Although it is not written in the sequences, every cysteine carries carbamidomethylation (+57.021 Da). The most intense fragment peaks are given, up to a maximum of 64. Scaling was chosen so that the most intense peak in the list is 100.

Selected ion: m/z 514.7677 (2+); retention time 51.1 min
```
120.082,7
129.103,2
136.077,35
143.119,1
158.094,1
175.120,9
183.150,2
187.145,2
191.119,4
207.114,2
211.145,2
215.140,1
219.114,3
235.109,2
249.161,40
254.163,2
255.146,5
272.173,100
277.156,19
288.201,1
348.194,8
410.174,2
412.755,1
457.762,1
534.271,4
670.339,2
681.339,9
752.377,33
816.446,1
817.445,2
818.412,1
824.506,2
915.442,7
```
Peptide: LYAFFDPR
Estimated probability: 0.99
Other candidates: -
PTMs: none | Molecular formula: C51H69N11O12 | Intensity explained: 93% | Cleavages seen: 6 of 7 | Protein match: Apelin receptor (APLNR, P35414) | Residues: 308-315 | Protein's organism: Homo sapiens
Interpreted peaks: {"y2": 272.17, "a2": 249.16, "immonium Y": 136.08, "y6": 752.38, "b2": 277.16, "y5": 681.34, "y1": 175.12, "b3": 348.19, "y7": 915.44, "immonium F": 120.08, "y2-17": 255.15, "y4": 534.27, "int. AF-28": 191.12, "int. AF": 219.11, "int. YA-28": 207.11, "int. YA": 235.11, "y2-18": 254.16, "int. FFD": 410.17, "y1-17": 158.09}

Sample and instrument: Sample origin: Homo sapiens. Frag. method: HCD.